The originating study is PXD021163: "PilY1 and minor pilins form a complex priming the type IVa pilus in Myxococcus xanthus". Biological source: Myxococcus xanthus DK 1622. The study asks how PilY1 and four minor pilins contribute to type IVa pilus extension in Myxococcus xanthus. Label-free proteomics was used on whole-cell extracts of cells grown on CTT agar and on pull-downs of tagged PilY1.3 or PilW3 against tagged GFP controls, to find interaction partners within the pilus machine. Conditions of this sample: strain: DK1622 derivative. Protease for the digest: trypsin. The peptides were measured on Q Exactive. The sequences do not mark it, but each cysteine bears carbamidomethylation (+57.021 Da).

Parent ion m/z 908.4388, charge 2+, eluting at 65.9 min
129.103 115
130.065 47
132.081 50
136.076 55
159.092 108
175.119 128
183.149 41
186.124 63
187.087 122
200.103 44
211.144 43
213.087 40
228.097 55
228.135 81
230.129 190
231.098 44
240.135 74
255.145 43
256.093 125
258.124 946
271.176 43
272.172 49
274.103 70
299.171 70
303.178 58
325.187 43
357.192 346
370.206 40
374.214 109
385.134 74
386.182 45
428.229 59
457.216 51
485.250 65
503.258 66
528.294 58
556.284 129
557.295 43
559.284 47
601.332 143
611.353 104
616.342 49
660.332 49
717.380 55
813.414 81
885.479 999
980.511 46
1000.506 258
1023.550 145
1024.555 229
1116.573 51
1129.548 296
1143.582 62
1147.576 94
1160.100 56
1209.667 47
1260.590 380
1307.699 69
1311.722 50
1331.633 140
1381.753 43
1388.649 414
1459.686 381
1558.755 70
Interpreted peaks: y(1) +R (175.119); y(3) +GA (303.178); y(4) +A (374.214); y(5) +E (503.258); y(6) +L (616.342); y(9) +PAT (885.479); y(10) +D (1000.506); y(11) +E (1129.548); y(12) +M (1260.590); y(13) +A (1331.633); y(14) +G (1388.649); y(15) +A (1459.686); y(16) +V (1558.755); b(2) +AW (258.124); b(3) +V (357.192); b(4) +A (428.229); b(5) +G (485.250); b(6) +A (556.284); a(2) (230.129); a(6) (528.294); int AGA (200.103); int DP (213.087); int VAG (228.135); int VAGA (299.171); immonium W (159.092)
Candidate peptides:
1) AWVAGAMEDPATLEAGAR, probability 0.99
Theoretical neutral mass: 1814.8621 Da
Precursor mass error: +0.5 ppm
Share of listed intensity explained: 67%
Cleavages seen: 13 of 17
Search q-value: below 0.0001
Organism: Myxococcus xanthus
Precursor neutral mass: 1814.863 Da
Order not shown by the fragments: A1-W2, P10-T12, G16-A17